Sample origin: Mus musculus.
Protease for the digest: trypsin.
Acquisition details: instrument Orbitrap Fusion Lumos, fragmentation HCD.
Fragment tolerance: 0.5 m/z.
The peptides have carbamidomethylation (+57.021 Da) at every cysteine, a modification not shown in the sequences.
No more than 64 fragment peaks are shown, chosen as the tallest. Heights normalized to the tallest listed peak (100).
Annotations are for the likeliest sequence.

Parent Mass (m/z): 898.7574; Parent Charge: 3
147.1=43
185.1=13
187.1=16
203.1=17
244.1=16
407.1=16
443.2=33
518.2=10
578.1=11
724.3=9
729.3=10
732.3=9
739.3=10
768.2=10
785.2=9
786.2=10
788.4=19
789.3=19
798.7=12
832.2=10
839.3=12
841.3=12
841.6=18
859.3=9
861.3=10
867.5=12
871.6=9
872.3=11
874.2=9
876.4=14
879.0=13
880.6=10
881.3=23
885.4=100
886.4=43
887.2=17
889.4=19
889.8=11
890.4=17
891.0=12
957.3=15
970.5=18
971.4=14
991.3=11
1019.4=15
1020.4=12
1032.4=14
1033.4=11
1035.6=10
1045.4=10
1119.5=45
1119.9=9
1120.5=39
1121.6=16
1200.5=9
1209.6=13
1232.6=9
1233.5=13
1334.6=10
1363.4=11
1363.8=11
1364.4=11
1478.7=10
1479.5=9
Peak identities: 147.1: y1, 578.1: y5, 788.4: y7, 885.4: y8, 443.2: y8++, 1032.4: y9, 1119.5: y10, 1232.6: y11, 724.3: y13++, 244.1: b2, 407.1: b3, 876.4: b7, 991.3: b8, 1363.4: b12, 732.3: b13++, 867.5: y8-H2O, 1045.4: b9-NH3, 886.4: y8 isotope, 1033.4: y9 isotope
Candidate peptides:
- ENYPCLVDAEGDVISFPPITNSEK	99%
Modified residues: only the fixed ones; Chemical formula: C118H180N28O42S; Monoisotopic mass: 2693.2531 Da; Cleavages seen: 13 of 23; Precursor neutral mass: 2693.250 Da